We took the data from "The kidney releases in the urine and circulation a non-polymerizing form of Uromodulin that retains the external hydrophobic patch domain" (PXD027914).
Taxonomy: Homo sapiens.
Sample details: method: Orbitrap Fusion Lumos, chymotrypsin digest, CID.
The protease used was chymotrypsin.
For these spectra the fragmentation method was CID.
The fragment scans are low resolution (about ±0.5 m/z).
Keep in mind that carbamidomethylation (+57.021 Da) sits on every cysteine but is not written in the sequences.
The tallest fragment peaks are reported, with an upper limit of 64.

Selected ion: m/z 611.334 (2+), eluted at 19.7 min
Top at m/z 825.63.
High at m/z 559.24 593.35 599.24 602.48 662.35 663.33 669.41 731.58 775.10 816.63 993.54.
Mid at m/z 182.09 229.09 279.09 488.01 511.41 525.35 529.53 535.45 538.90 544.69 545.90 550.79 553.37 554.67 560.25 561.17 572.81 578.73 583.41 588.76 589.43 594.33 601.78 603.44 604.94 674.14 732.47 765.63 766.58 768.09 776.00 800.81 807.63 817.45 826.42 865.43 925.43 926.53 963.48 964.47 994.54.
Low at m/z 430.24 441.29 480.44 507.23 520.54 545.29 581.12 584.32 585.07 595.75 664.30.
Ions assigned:
y2 229.09
y9^2 511.41
b5 553.37
prec-H2O^2 602.48
y6 669.41
b8 865.43
b9 993.54
b9 M+1 994.54
Candidates, best first:
#1 SINTHPSQKPL	firm
Mods: none
Molecular formula: C53H88N16O17
Calculated monoisotopic mass: 1220.6513 Da
From protein: Complement C3 (C3, P01024)
Position in protein: 410-420
Measured neutral mass: 1220.653 Da
Residues the ladder does not order: S1-I2, N3-H5, P6-Q8, P10-L11